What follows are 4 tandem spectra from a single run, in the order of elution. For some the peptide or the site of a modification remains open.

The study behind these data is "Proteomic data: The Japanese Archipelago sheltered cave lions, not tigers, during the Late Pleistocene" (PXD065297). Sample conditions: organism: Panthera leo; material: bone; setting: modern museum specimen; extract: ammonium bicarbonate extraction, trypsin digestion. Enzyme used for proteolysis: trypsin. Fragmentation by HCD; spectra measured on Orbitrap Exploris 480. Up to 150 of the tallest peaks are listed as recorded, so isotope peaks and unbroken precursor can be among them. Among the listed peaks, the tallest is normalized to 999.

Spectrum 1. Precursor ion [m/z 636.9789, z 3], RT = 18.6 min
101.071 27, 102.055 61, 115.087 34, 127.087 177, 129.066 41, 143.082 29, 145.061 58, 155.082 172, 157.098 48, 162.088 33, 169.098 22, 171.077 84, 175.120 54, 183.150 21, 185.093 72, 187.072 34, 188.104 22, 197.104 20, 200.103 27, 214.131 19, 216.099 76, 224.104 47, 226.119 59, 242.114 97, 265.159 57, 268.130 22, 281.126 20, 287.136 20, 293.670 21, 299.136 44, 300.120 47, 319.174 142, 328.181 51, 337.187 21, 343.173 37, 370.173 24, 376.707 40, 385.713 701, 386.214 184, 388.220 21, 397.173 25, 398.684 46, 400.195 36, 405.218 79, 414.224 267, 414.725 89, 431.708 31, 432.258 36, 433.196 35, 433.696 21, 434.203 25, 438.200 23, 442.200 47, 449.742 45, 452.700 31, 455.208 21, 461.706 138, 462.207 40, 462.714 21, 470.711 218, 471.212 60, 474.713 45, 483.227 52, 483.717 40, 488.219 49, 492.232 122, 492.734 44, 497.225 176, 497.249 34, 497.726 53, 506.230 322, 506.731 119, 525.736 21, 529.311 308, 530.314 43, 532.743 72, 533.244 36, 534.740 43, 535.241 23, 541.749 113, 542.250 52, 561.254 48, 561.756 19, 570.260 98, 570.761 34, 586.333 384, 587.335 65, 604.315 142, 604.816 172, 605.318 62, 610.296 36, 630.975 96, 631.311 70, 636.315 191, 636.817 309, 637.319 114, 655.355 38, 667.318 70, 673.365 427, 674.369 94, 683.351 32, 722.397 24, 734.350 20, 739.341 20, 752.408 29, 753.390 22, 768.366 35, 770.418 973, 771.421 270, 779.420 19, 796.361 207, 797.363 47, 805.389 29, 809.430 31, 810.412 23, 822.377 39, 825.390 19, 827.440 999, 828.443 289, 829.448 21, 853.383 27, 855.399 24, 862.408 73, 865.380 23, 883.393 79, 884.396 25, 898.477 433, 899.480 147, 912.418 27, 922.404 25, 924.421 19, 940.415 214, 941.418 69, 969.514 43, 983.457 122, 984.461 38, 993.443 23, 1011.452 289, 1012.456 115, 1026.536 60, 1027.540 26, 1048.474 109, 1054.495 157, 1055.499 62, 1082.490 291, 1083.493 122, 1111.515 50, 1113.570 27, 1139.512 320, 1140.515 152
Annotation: 827.440 y9; 770.418 y8; 385.713 y8 2+; 898.477 y10; 673.365 y7; 586.333 y6; 506.230 b11 2+; 1139.512 b13; 529.311 y5; 1082.490 b12; 1011.452 b11; 828.443 y9 M+1; 771.421 y8 M+1; 414.224 y9 2+; 470.711 b10 2+; 940.415 b10; 796.361 b8; 386.214 y8 2+ M+1; 127.087 internal-GP-CO; 497.225 b11-H2O 2+; 155.082 internal-GP; 1054.495 a12; 1140.515 b13 M+1; 899.480 y10 M+1; 319.174 y3; 461.706 b10-H2O 2+; 1083.493 b12 M+1; 983.457 a11; 506.731 b11 2+ M+1; 1012.456 b11 M+1; 541.749 b12 2+; 570.260 b13 2+; 242.114 internal-GPS; 630.975 p-H2O 3+; 674.369 y7 M+1; 414.725 y9 2+ M+1; 171.077 internal-P[Oxidation]G; 883.393 b9; 405.218 y9-H2O 2+; 216.099 internal-SGA; 185.093 internal-PS; 532.743 b12-H2O 2+; 667.318 b7; 631.311 p-H2O 3+ M+1; 941.418 b10 M+1; 587.335 y6 M+1; 1055.499 a12 M+1; 102.055 imm E; 1026.536 y12; 471.212 b10 2+ M+1; 226.119 internal-AGP; 145.061 internal-SG; 265.159 y5 2+; 175.120 y1; 497.726 b11-H2O 2+ M+1; 542.250 b12 2+ M+1; 328.181 y7-H2O 2+; 1111.515 a13; 157.098 internal-PS-CO; 561.254 b13-H2O 2+; 300.120 internal-P[Oxidation]GE; 224.104 internal-GPS-H2O; 797.363 b8 M+1; 442.200 b9 2+; 398.684 b8 2+; 449.742 y10 2+; 299.136 internal-GPSG; 530.314 y5 M+1; 969.514 y11; 129.066 internal-GA; 376.707 y8-H2O 2+; 462.207 b10-H2O 2+ M+1; 984.461 a11 M+1; 655.355 y7-H2O; 343.173 b3; 432.258 y4; 610.296 b6; 533.244 b12-H2O 2+ M+1; 400.195 b4; 433.196 b9-H2O 2+; 768.366 a8; 115.087 internal-AA-CO; 187.072 b2; 570.761 b13 2+ M+1; 497.249 b5; 809.430 y9-H2O; 143.082 internal-AA; 752.408 y8-H2O; 912.418 a10; 101.071 internal-GA-CO; 1113.570 y13; 200.103 internal-GAA; 1027.540 y12 M+1; 397.173 internal-PP[Oxidation]GE; 922.404 b10-H2O; 884.396 b9 M+1; 855.399 a9; 865.380 b9-H2O; 993.443 b11-H2O; 810.412 y9-NH3; 753.390 y8-NH3; 268.130 internal-GPP[Oxidation]; 293.670 y6 2+; 433.696 b9-H2O 2+ M+1; 829.448 y9 M+2; 337.187 y7 2+; 287.136 internal-SGAA; 739.341 b17 2+; 561.756 b13-H2O 2+ M+1; 214.131 internal-RG
Leading candidate: GERGPP[Oxidation]GESGAAGPSGPIGSR (0.75)
Measured neutral mass: 1907.915 Da

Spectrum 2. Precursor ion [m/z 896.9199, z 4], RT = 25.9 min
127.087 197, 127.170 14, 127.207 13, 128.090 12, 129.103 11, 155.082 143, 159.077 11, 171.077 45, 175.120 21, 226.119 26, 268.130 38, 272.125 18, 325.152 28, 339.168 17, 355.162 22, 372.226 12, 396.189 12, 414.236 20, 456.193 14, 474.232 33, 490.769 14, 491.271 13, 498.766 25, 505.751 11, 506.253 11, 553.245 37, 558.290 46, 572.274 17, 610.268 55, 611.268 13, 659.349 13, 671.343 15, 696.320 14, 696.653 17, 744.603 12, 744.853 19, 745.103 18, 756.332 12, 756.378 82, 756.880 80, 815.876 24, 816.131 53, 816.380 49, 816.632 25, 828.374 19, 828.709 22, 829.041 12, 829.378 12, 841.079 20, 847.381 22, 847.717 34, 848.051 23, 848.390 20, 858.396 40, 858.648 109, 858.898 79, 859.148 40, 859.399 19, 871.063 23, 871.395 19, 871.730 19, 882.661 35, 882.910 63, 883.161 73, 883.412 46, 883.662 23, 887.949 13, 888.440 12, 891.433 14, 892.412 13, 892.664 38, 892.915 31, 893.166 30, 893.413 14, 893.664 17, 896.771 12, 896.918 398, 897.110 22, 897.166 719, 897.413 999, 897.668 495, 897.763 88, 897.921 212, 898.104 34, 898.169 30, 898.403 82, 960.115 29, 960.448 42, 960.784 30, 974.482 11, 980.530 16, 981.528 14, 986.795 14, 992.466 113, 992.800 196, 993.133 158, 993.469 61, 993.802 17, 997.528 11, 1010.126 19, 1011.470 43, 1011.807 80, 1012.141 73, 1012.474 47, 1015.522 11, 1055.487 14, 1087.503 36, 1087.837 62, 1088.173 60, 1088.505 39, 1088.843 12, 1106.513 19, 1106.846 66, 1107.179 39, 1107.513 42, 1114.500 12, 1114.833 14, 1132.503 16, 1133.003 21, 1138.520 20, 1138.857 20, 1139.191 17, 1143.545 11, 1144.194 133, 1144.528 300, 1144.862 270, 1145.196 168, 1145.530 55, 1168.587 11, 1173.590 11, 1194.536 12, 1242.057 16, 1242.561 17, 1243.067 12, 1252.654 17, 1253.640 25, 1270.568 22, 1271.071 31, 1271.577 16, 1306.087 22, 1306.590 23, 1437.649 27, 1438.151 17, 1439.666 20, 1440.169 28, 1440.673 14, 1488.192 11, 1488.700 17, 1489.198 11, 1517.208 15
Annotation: 897.413 p 4+ M+2; 897.166 p 4+ M+1; 897.668 p 4+ M+3; 896.918 p 4+; 1144.528 y37 3+ M+1; 1144.862 y37 3+ M+2; 127.087 a2; 992.800 y32 3+ M+1; 1145.196 y37 3+ M+3; 993.133 y32 3+ M+2; 155.082 b2; 1144.194 y37 3+; 992.466 y32 3+; 858.648 y37 4+ M+1; 1011.807 y33 3+ M+1; 858.898 y37 4+ M+2; 1012.141 y33 3+ M+2; 883.161 y38 4+ M+2; 1106.846 y36 3+ M+1; 882.910 y38 4+ M+1; 1087.837 y35 3+ M+1; 993.469 y32 3+ M+3; 1088.173 y35 3+ M+2; 610.268 b7; 1012.474 y33 3+ M+3; 558.290 y6; 883.412 y38 4+ M+3; 171.077 internal-P[Oxidation]G; 1011.470 y33 3+; 960.448 y31 3+ M+1; 1107.513 y36 3+ M+3; 859.148 y37 4+ M+3; 858.396 y37 4+; 1088.505 y35 3+ M+3; 1107.179 y36 3+ M+2; 892.664 p-NH3 4+; 268.130 b3; 553.245 b6; 1087.503 y35 3+; 882.661 y38 4+; 847.717 y27 3+ M+1; 1271.071 y27 2+ M+1; 892.915 p-NH3 4+ M+1; 893.166 p-NH3 4+ M+2; 960.784 y31 3+ M+2; 960.115 y31 3+; 325.152 b4; 1440.169 y31 2+ M+1; 226.119 internal-AGP; 1306.590 y28 2+ M+1; 871.063 y28 3+; 848.051 y27 3+ M+2; 1270.568 y27 2+; 847.381 y27 3+; 1306.087 y28 2+; 355.162 internal-SP[Oxidation]GP; 828.709 y26 3+ M+1; 848.390 y27 3+ M+3; 1439.666 y31 2+; 414.236 y4; 871.395 y28 3+ M+1; 1106.513 y36 3+; 871.730 y28 3+ M+2; 828.374 y26 3+; 572.274 y12 2+; 339.168 internal-AGPP[Oxidation]; 696.653 y22 3+ M+1; 1242.561 y26 2+ M+1; 1488.700 y32 2+ M+1; 1271.577 y27 2+ M+2; 1242.057 y26 2+; 1440.673 y31 2+ M+2; 456.193 internal-P[Oxidation]GPMG; 893.413 p-NH3 4+ M+3; 696.320 y22 3+; 1114.833 b37 3+ M+1; 611.268 b7 M+1; 892.412 p-H2O 4+; 829.041 y26 3+ M+2; 1243.067 y26 2+ M+2; 128.090 a2 M+1; 1114.500 b37 3+; 829.378 y26 3+ M+3; 1488.192 y32 2+; 974.482 b11; 1143.545 y12; 1489.198 y32 2+ M+2; 129.103 y1-H2O
Leading candidate: GPP[Oxidation]GPMGPPGLAGPP[Oxidation]GESGREGSP[Oxidation]GAEGSP[Oxidation]GRDGSP[Oxidation]GPK (0.25); alternatively GPP[Oxidation]GPMGPPGLAGP[Oxidation]P[Oxidation]GESGREGSPGAEGSP[Oxidation]GRDGSP[Oxidation]GPK (0.10)
Same sequence; the site is what is uncertain.
Measured neutral mass: 3583.650 Da

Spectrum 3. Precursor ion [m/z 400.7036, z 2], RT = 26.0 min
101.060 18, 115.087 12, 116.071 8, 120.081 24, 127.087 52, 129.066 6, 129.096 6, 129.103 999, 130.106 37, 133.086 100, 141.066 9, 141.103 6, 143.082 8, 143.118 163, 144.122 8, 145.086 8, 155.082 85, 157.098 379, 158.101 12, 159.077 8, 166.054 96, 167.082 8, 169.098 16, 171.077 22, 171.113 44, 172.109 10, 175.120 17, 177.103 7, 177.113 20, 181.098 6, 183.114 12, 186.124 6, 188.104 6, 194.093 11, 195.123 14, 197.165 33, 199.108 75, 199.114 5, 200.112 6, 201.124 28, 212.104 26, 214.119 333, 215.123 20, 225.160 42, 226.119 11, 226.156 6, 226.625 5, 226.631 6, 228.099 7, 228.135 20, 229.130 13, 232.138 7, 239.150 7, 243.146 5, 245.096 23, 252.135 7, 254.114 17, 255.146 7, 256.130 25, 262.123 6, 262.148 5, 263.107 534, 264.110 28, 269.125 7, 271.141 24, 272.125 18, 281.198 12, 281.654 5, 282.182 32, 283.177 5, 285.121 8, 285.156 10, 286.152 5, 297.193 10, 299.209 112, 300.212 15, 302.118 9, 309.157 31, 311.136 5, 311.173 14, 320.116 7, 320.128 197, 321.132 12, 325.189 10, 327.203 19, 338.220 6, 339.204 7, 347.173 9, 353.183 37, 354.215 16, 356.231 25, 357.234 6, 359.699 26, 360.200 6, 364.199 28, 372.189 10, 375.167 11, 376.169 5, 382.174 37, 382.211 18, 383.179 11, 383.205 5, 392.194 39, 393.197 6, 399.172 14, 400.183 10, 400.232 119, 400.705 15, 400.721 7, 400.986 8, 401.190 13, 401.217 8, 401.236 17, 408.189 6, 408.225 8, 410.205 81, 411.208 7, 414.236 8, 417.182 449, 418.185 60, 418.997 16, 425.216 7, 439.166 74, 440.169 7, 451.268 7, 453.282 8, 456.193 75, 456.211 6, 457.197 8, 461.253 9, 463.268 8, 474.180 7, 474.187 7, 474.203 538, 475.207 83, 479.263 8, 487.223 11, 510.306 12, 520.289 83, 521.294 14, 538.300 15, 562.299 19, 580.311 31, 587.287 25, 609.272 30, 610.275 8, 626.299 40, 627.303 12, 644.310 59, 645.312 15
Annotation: 129.103 a2; 474.203 y5; 263.107 y2; 417.182 y4; 157.098 b2; 214.119 b3; 320.128 y3; 143.118 internal-GL-CO; 299.209 a4; 166.054 y1; 155.082 internal-GP; 520.289 b7-H2O; 475.207 y5 M+1; 410.205 y5-CH4SO; 199.108 y2-CH4SO; 418.185 y4 M+1; 644.310 y7; 127.087 internal-GP-CO; 171.113 internal-GL; 392.194 p-NH3 2+; 353.183 y4-CH4SO; 130.106 a2 M+1; 580.311 y7-CH4SO; 309.157 internal-GPGP; 264.110 y2 M+1; 212.104 internal-GPG; 587.287 y6; 256.130 y3-CH4SO; 245.096 y2-H2O; 215.123 b3 M+1; 228.135 internal-GLG; 327.203 b4; 400.705 p 2+; 645.312 y7 M+1; 538.300 b7; 300.212 a4 M+1; 521.294 b7-H2O M+1; 399.172 y4-H2O; 158.101 b2 M+1; 510.306 a7; 321.132 y3 M+1; 325.189 internal-GLGP; 302.118 y3-H2O; 144.122 internal-GL-CO M+1; 463.268 b6-H2O; 252.135 internal-PGP; 411.208 y5-CH4SO M+1; 186.124 a3; 200.112 y2-CH4SO M+1
Leading candidate: GVGLGPGPM[Oxidation] (0.95)
Molecular formula: C34H57N9O11S; Calculated mass: 799.3898 Da; Precursor error: +3.5 ppm; Bonds covered: 7 of 8; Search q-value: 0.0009; Protein match: Collagen type I alpha 2 chain (COL1A2, A0A8C8XMR9); Measured neutral mass: 799.393 Da

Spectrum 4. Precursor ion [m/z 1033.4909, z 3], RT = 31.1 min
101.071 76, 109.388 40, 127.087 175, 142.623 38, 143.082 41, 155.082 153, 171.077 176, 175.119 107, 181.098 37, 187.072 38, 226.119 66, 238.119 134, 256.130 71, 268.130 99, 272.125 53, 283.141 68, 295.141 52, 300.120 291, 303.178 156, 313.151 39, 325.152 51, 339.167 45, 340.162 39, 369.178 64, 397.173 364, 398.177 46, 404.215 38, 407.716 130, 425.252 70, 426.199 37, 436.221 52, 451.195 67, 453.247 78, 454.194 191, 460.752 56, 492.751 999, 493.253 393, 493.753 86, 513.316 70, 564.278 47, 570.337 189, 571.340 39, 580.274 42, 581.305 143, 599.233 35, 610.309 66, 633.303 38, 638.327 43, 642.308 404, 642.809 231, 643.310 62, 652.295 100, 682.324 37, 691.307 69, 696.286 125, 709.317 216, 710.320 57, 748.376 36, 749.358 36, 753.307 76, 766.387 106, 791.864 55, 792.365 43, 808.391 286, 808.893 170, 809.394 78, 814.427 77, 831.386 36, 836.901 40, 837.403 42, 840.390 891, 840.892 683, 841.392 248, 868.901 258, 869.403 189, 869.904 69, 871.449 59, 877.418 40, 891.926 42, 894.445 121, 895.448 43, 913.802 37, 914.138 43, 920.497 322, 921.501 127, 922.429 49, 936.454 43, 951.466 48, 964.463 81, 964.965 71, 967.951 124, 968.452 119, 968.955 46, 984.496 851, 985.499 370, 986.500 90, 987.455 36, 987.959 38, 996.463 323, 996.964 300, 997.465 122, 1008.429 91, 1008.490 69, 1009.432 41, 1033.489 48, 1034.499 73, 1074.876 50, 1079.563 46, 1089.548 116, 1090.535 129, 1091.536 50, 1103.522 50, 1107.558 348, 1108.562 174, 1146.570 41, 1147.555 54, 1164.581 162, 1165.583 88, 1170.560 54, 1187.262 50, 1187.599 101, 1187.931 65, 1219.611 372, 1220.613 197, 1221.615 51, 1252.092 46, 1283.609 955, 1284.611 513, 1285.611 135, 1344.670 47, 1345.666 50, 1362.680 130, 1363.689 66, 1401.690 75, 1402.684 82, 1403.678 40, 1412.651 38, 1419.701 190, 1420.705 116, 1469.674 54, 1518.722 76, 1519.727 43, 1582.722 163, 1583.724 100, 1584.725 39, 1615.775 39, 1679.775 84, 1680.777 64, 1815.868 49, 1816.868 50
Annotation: 492.751 y10 2+; 1283.609 y13; 840.390 y17 2+; 984.496 y10; 840.892 y17 2+ M+1; 1284.611 y13 M+1; 642.308 y13 2+; 493.253 y10 2+ M+1; 1219.611 y13-CH4SO; 985.499 y10 M+1; 397.173 internal-PP[Oxidation]GE; 1107.558 b12; 996.463 y21 2+; 920.497 y10-CH4SO; 996.964 y21 2+ M+1; 300.120 internal-P[Oxidation]GE; 808.391 y17-CH4SO 2+; 868.901 y18 2+; 841.392 y17 2+ M+2; 642.809 y13 2+ M+1; 1220.613 y13-CH4SO M+1; 1419.701 b16; 869.403 y18 2+ M+1; 570.337 y6; 171.077 internal-P[Oxidation]G; 127.087 a2; 1108.562 b12 M+1; 808.893 y17-CH4SO 2+ M+1; 1582.722 y16; 1164.581 b13; 303.178 y3; 155.082 b2; 581.305 b6; 1285.611 y13 M+2; 238.119 internal-GPT-H2O; 407.716 y8 2+; 1362.680 b15; 1090.535 b12-NH3; 921.501 y10-CH4SO M+1; 967.951 y20 2+; 997.465 y21 2+ M+2; 894.445 b9; 968.452 y20 2+ M+1; 1089.548 b12-H2O; 1420.705 b16 M+1; 175.119 y1; 766.387 b8; 1583.724 y16 M+1; 268.130 internal-GPP[Oxidation]; 986.500 y10 M+2; 1165.583 b13 M+1; 493.753 y10 2+ M+2; 1679.775 y17; 1402.684 b16-NH3; 964.463 y21-CH4SO 2+; 453.247 b5; 809.394 y17-CH4SO 2+ M+2; 814.427 y8; 1518.722 y16-CH4SO; 101.071 imm Q; 1401.690 b16-H2O; 964.965 y21-CH4SO 2+ M+1; 256.130 internal-GPT; 513.316 y5; 425.252 a5; 869.904 y18 2+ M+2; 1008.490 b11; 283.141 b3; 1363.689 b15 M+1; 226.119 internal-PQ; 610.309 y13-CH4SO 2+; 1680.777 y17 M+1; 369.178 internal-TGPP[Oxidation]; 643.310 y13 2+ M+2; 871.449 y9; 460.752 y10-CH4SO 2+; 791.864 y16 2+; 1170.560 y12; 1147.555 b13-NH3; 1469.674 y15; 325.152 internal-GPP[Oxidation]G; 1221.615 y13-CH4SO M+2; 1091.536 b12-NH3 M+1; 1345.666 b15-H2O M+1; 1816.868 b20 M+1; 1815.868 b20; 951.466 b10; 1033.489 p 3+; 564.278 b6-NH3; 1344.670 b15-H2O; 398.177 internal-PP[Oxidation]GE M+1; 968.955 y20 2+ M+2; 1079.563 a12; 792.365 y16 2+ M+1; 895.448 b9 M+1; 1519.727 y16-CH4SO M+1; 638.327 b7; 837.403 y18-CH4SO 2+ M+1; 143.082 internal-P[Oxidation]G-CO; 1146.570 b13-H2O; 836.901 y18-CH4SO 2+; 877.418 b9-NH3; 1403.678 b16-NH3 M+1; 340.162 b4; 313.151 internal-GPTG; 571.340 y6 M+1; 1615.775 y17-CH4SO; 1584.725 y16 M+2; 1412.651 y14; 633.303 y13-H2O 2+; 987.959 y21-H2O 2+ M+1; 187.072 internal-GE; 749.358 b8-NH3; 987.455 y21-H2O 2+; 831.386 y17-H2O 2+; 748.376 b8-H2O; 599.233 internal-P[Oxidation]GEP[Oxidation]GE
Leading candidate: GPQGLQGQQGGVGPTGPP[Oxidation]GEP[Oxidation]GEP[Oxidation]GPM[Oxidation]GPIGAR (0.55); alternatively GPQGLQGQQGGVGPTGPP[Oxidation]GEP[Oxidation]GEP[Oxidation]GP[Oxidation]MGPIGAR (0.15)
Same sequence; the site is what is uncertain.
Measured neutral mass: 3097.451 Da